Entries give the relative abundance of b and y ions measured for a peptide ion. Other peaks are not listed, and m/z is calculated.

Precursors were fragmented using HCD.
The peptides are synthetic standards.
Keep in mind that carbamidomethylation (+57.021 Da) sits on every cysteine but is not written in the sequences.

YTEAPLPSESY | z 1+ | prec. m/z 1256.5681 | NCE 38
182.081 / 629 [y1] | 265.118 / 490 [b2] | 269.113 / 889 [y2] | 394.161 / 320 [b3] | 398.156 / 110 [y3]
465.198 / 200 [b4] | 485.188 / 120 [y4] | 562.251 / 100 [b5] | 582.241 / 999 [y5] | 675.335 / 10 [b6]
695.325 / 70 [y6] | 792.377 / 30 [y7]

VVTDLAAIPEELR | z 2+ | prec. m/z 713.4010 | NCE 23
175.119 / 20 [y1] | 199.144 / 220 [b2] | 288.203 / 40 [y2] | 300.192 / 60 [b3] | 415.219 / 140 [b4]
417.246 / 20 [y3] | 528.303 / 170 [b5] | 599.340 / 180 [b6] | 614.333 / 40 [y11²⁺] | 643.341 / 999 [y5]
670.377 / 250 [b7] | 756.425 / 260 [y6] | 783.461 / 150 [b8] | 827.462 / 360 [y7] | 898.499 / 310 [y8]
1011.583 / 50 [y9] | 1126.610 / 50 [y10] | 1227.658 / 120 [y11]

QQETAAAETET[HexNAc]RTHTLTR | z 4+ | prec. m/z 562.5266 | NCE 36
175.119 / 659 [y1] | 257.124 / 220 [b2] | 389.251 / 90 [y3] | 490.298 / 290 [y4] | 594.820 / 420 [y8²⁺]
627.357 / 130 [y5] | 629.289 / 100 [b6] | 659.341 / 380 [y9²⁺] | 664.327 / 619 [y16³⁺] | 709.865 / 999 [y10²⁺]
728.405 / 130 [y6] | 774.387 / 769 [y11²⁺] | 809.905 / 629 [y12²⁺] | 845.424 / 519 [y13²⁺] | 880.942 / 230 [y14²⁺]
931.466 / 90 [y15²⁺]

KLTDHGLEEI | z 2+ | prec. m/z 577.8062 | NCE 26
132.102 / 130 [y1] | 242.186 / 40 [b2] | 261.145 / 60 [y2] | 343.234 / 20 [b3] | 383.216 / 40 [b7²⁺]
447.738 / 260 [b8²⁺] | 458.261 / 60 [b4] | 512.259 / 999 [b9²⁺] | 595.320 / 90 [b5] | 652.341 / 40 [b6]
697.352 / 40 [y6] | 765.425 / 170 [b7] | 812.378 / 20 [y7] | 894.468 / 290 [b8] | 913.426 / 140 [y8]
1023.511 / 180 [b9] | 1026.510 / 130 [y9]

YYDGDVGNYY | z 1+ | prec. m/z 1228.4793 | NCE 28
182.081 / 20 [y1] | 327.134 / 350 [b2] | 345.145 / 220 [y2] | 442.161 / 320 [b3] | 459.187 / 70 [y3]
499.182 / 220 [b4] | 516.209 / 70 [y4] | 614.209 / 999 [b5] | 615.277 / 170 [y5] | 713.278 / 460 [b6]
730.304 / 20 [y6] | 770.299 / 330 [b7] | 787.326 / 50 [y7] | 884.342 / 460 [b8] | 902.353 / 40 [y8]
1047.405 / 490 [b9] | 1065.416 / 20 [y9]

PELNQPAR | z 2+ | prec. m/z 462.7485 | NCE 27
175.119 / 80 [y1] | 227.103 / 759 [b2] | 246.156 / 20 [y2] | 340.187 / 170 [b3] | 343.209 / 360 [y3]
349.701 / 10 [y6²⁺] | 454.230 / 260 [b4] | 471.267 / 200 [y4] | 582.288 / 70 [b5] | 585.310 / 480 [y5]
698.394 / 999 [y6] | 827.437 / 500 [y7]

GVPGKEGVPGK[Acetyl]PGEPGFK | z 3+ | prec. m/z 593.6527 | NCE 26
147.113 / 20 [y1] | 157.097 / 80 [b2] | 366.190 / 360 [y7²⁺] | 448.255 / 160 [y4] | 451.243 / 30 [y8²⁺]
524.793 / 40 [b11²⁺] | 528.280 / 500 [y10²⁺] | 568.309 / 310 [b6] | 577.298 / 20 [y5] | 634.320 / 50 [y6]
724.399 / 150 [b8] | 731.372 / 999 [y7] | 734.893 / 20 [y14²⁺] | 763.404 / 40 [y15²⁺] | 811.930 / 629 [y16²⁺]
901.478 / 20 [y8] | 958.499 / 40 [y9] | 1048.579 / 40 [b11] | 1055.552 / 110 [y10]

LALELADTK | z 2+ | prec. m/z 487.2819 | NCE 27
147.113 / 20 [y1] | 185.128 / 599 [b2] | 248.160 / 230 [y2] | 298.213 / 80 [b3] | 363.187 / 70 [y3]
395.221 / 160 [y7²⁺] | 427.255 / 90 [b4] | 430.740 / 10 [y8²⁺] | 434.225 / 150 [y4] | 540.339 / 20 [b5]
547.309 / 410 [y5] | 676.351 / 490 [y6] | 726.403 / 10 [b7] | 789.435 / 999 [y7] | 860.472 / 420 [y8]

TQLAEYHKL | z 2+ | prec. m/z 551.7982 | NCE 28
230.114 / 999 [b2] | 260.197 / 130 [y2] | 343.198 / 180 [b3] | 397.256 / 120 [y3] | 414.235 / 30 [b4]
437.245 / 50 [y7²⁺] | 486.251 / 40 [b8²⁺] | 501.274 / 40 [y8²⁺] | 560.319 / 120 [y4] | 689.362 / 150 [y5]
706.341 / 10 [b6] | 760.399 / 529 [y6] | 843.400 / 30 [b7] | 873.483 / 889 [y7]

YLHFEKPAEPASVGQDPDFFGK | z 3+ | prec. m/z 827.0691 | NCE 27
147.113 / 50 [y1] | 204.134 / 180 [y2] | 277.155 / 30 [b2] | 351.203 / 180 [y3] | 355.679 / 40 [y6²⁺]
414.214 / 450 [b3] | 458.240 / 30 [b7²⁺] | 493.758 / 40 [b8²⁺] | 498.271 / 190 [y4] | 555.267 / 70 [y10²⁺]
558.280 / 180 [b9²⁺] | 561.282 / 110 [b4] | 606.806 / 100 [b10²⁺] | 613.298 / 40 [y5] | 634.301 / 30 [y12²⁺]
642.325 / 280 [b11²⁺] | 682.828 / 450 [y13²⁺] | 685.841 / 260 [b12²⁺] | 690.325 / 210 [b5] | 710.351 / 999 [y6]
735.375 / 460 [b13²⁺] | 747.349 / 100 [y14²⁺] | 763.886 / 60 [b14²⁺] | 818.420 / 190 [b6] | 825.378 / 250 [y7]
827.915 / 170 [b15²⁺] | 831.394 / 50 [y16²⁺] | 885.428 / 150 [b16²⁺] | 895.441 / 50 [y17²⁺] | 915.472 / 30 [b7]
953.436 / 100 [y8] | 959.963 / 50 [y18²⁺] | 986.509 / 90 [b8] | 991.468 / 40 [b18²⁺] | 1010.458 / 959 [y9]
1033.497 / 160 [y19²⁺] | 1065.002 / 20 [b19²⁺] | 1102.026 / 100 [y20²⁺] | 1109.526 / 260 [y10] | 1115.552 / 470 [b9]
1138.537 / 30 [b20²⁺] | 1167.047 / 20 [b21²⁺] | 1196.558 / 360 [y11] | 1267.595 / 110 [y12] | 1283.642 / 90 [b11]
1364.648 / 270 [y13] | 1370.674 / 50 [b12] | 1469.742 / 30 [b13] | 1493.691 / 20 [y14] | 1661.781 / 40 [y16]

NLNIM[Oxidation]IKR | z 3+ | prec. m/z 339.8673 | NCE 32
152.111 / 27 [y2²⁺] | 175.119 / 999 [y1] | 208.653 / 162 [y3²⁺] | 228.134 / 270 [b2] | 282.170 / 661 [y4²⁺]
303.214 / 580 [y2] | 338.712 / 472 [y5²⁺] | 395.734 / 175 [y6²⁺] | 416.298 / 580 [y3] | 452.276 / 27 [y7²⁺]
563.333 / 621 [y4] | 676.417 / 108 [y5] | 790.460 / 40 [y6]

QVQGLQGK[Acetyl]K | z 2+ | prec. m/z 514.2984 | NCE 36
147.113 / 380 [y1] | 228.134 / 450 [b2] | 317.218 / 360 [y2] | 356.193 / 240 [b3] | 374.240 / 939 [y3]
413.214 / 30 [b4] | 502.298 / 370 [y4] | 526.298 / 90 [b5] | 615.382 / 190 [y5] | 654.357 / 60 [b6]
672.404 / 999 [y6] | 800.462 / 350 [y7] | 881.484 / 30 [b8] | 899.531 / 80 [y8]

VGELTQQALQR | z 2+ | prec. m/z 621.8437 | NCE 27
157.097 / 190 [b2] | 175.119 / 200 [y1] | 286.140 / 629 [b3] | 303.178 / 230 [y2] | 372.212 / 30 [y6²⁺]
399.224 / 210 [b4] | 416.262 / 220 [y3] | 422.735 / 90 [y7²⁺] | 479.277 / 140 [y8²⁺] | 487.299 / 370 [y4]
500.271 / 90 [b5] | 543.799 / 70 [y9²⁺] | 572.309 / 130 [y10²⁺] | 615.357 / 480 [y5] | 628.330 / 60 [b6]
743.416 / 619 [y6] | 756.389 / 50 [b7] | 827.426 / 120 [b8] | 844.464 / 999 [y7] | 940.510 / 60 [b9]
957.548 / 330 [y8] | 1068.568 / 40 [b10] | 1086.590 / 50 [y9] | 1143.612 / 130 [y10]